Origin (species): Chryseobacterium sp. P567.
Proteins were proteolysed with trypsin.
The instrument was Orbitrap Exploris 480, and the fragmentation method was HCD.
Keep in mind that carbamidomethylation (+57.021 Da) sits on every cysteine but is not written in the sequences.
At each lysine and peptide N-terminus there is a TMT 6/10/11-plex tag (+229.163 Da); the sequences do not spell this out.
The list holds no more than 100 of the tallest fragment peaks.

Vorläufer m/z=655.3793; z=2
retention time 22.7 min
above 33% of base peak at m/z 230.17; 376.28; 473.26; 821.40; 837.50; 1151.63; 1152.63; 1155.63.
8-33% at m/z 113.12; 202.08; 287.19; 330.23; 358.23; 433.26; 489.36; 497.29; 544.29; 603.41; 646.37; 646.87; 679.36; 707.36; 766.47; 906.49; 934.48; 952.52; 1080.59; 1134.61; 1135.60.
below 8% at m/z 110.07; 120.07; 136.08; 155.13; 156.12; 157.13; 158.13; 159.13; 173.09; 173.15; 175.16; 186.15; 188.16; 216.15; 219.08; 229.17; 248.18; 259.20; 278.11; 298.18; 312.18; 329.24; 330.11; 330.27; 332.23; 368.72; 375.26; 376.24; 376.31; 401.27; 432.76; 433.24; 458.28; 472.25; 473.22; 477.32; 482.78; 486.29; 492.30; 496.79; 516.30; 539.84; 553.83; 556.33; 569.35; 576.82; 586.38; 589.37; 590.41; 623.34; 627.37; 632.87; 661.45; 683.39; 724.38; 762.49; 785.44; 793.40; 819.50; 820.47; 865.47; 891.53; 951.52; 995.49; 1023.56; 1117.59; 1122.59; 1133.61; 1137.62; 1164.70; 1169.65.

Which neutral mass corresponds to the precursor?
1308.744 Da, calculated as (m/z − 1.00728) × 2.

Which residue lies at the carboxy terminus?
Lysine, written K.

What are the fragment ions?
| m/z | ion |
|---|---|
| 376.28 | y1 |
| 489.36 | y2 |
| 603.41 | y3 |
| 766.47 | y4 |
| 837.50 | y5 |
| 1023.56 | y7 |
| 287.19 | b1 |
| 358.23 | b2 |
| 473.26 | b3 |
| 544.29 | b4 |
| 707.36 | b5 |
| 821.40 | b6 |
| 934.48 | b7 |
| 586.38 | y3-17 |
| 820.47 | y5-17 |
| 259.20 | a1 |
| 330.23 | a2 |
| 516.30 | a4 |
| 679.36 | a5 |
| 793.40 | a6 |
| 906.49 | a7 |
| 646.37 | parent-18^2+ |
| 646.87 | parent-17^2+ |
| 278.11 | int. YN |
| 136.08 | imm(Y) |
| 230.17 | whole tag |

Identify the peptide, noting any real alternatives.
GADAYNLK (prob. 99%)

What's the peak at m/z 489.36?
The peak at m/z 489.36 is assigned to y2, which represents the last 2 residues (LK), charge 1+.

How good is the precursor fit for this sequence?
m/z calculated: 655.3794. Resulting error: -0.2 ppm.

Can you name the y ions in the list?
y1, y2, y3, y4, y5 and y7.